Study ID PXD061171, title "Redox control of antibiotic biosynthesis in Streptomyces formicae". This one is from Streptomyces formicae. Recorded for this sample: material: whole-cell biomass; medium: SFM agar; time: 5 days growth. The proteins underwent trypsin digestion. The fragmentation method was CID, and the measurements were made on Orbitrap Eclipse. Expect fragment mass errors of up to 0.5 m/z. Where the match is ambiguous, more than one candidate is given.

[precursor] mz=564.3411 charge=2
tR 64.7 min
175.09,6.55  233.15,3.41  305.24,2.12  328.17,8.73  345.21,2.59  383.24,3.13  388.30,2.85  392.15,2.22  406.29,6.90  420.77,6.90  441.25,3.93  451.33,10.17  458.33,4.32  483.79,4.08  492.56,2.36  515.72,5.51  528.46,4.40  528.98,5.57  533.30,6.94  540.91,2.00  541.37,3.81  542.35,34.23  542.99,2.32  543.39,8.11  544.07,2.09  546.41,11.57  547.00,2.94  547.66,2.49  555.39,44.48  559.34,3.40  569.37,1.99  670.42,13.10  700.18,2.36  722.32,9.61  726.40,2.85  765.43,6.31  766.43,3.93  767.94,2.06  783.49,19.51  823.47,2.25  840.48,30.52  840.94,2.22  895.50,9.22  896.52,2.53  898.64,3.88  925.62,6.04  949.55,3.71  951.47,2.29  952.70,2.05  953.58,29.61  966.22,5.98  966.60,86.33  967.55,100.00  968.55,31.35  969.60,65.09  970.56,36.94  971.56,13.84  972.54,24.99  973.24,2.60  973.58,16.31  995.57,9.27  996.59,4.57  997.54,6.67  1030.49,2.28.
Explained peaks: 555.39 [p-H2O^2+]; 542.35 [y5-NH3]; 840.48 [b5]; 953.58 [b6]; 783.49 [b4]; 670.42 [b3]; 722.32 [y6]; 328.17 [y3-NH3]; 406.29 [b1]; 175.09 [y1]; 765.43 [b4-H2O]; 925.62 [a6]; 458.33 [y4]; 441.25 [y4-NH3]; 766.43 [b4-H2O M+1]; 559.34 [y5]; 345.21 [y3]; 569.37 [b2]
First choice: (+304.21)-TYTLGLR - near certain
Mods: a TMTpro tag on the N-terminus
Error: +0.5 ppm
Matched intensity: 31%
Order not shown by the fragments: none